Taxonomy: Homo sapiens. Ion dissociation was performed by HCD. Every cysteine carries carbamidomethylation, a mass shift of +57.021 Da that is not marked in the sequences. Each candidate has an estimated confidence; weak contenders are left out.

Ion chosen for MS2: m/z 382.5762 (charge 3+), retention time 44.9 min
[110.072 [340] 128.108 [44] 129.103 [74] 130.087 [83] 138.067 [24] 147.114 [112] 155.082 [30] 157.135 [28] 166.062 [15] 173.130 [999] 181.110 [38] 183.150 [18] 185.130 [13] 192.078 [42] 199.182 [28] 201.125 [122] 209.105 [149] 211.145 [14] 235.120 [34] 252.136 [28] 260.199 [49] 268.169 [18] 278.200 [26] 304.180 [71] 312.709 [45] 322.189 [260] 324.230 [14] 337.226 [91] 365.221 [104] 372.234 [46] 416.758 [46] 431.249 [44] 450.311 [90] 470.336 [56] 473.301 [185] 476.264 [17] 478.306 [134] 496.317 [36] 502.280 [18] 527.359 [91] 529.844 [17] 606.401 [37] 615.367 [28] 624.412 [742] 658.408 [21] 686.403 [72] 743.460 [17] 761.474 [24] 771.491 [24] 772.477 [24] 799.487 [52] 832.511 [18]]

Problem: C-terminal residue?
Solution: Lysine, symbol K.

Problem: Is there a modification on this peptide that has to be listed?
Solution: No modification to report.

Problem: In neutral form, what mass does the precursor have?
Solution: 1144.707 Da, obtained as 3 × (m/z − 1.00728).

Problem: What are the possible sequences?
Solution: SLLAHPGPLLK (secure)

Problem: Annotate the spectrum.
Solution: 147.114 -> y1, 260.199 -> y2, 470.336 -> y4, 527.359 -> y5, 624.412 -> y6, 312.709 -> y6++, 761.474 -> y7, 832.511 -> y8, 416.758 -> y8++, 473.301 -> y9++, 529.844 -> y10++, 201.125 -> b2, 129.103 -> y1-H2O, 130.087 -> y1-NH3, 173.130 -> a2, 155.082 -> internal PG, 157.135 -> internal LA-CO, 181.110 -> internal AH-CO, 183.150 -> internal PL-CO, 185.130 -> internal LA, 209.105 -> internal AH, 211.145 -> internal PL, 235.120 -> internal HP, 252.136 -> internal PGP, 268.169 -> internal GPL, 322.189 -> internal LAH, 324.230 -> internal PLL, 365.221 -> internal PGPL, 478.306 -> internal PGPLL, 110.072 -> imm H

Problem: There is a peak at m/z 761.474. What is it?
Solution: The signal at m/z 761.474 corresponds to y7, namely the last 7 residues (HPGPLLK), charge 1+.

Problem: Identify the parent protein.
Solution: Killer cell immunoglobulin-like receptor 3DL2 (KIR3DL2, P43630), residues 125 to 135.

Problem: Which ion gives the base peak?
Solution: That peak, m/z 173.130, is a2: the first 2 residues (SL), charge 1+, minus CO.